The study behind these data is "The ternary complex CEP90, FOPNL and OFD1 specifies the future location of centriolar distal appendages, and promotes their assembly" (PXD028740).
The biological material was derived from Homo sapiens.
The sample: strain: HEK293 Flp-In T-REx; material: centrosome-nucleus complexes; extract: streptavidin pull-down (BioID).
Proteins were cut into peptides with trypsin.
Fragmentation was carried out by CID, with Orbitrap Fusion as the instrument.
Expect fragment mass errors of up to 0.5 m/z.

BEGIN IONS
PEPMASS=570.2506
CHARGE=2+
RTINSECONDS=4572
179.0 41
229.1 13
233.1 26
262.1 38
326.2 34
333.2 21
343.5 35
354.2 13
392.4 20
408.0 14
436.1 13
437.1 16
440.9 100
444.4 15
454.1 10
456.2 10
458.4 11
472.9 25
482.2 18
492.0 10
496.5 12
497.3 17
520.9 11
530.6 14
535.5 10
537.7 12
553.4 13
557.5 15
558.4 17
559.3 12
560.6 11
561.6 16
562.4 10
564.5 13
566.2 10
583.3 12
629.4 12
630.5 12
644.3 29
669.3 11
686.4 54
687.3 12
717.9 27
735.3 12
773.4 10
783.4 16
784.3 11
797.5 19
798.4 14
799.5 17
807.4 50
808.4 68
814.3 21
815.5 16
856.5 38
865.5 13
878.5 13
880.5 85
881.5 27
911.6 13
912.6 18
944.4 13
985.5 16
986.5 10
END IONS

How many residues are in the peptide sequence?
Residues: 10.

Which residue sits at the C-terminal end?
It is cysteine (C).

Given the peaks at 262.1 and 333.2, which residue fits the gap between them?
Measured gap 71.1 versus residue mass 71.0: a match to alanine (A).

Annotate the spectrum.
b7 (686.4), y7 (807.4), y1 (179.0), b2 (262.1), y2 (326.2), b3 (333.2), b6 (558.4), y8 (878.5), b7 13C (687.3), b7-NH3 (669.3)

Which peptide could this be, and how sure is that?
FNAPGAQQFC(cam) - 99%

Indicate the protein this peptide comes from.
Chromodomain-helicase-DNA-binding protein 5 (CHD5, Q8TDI0), residues 1086 to 1095; it is shared, with other genes numbering 2.

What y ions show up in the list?
y1, y2, y7 and y8.

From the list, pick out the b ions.
b2, b3, b6 and b7.

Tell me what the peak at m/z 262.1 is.
That peak, m/z 262.1, is b2: the first 2 residues (FN), charge 1+.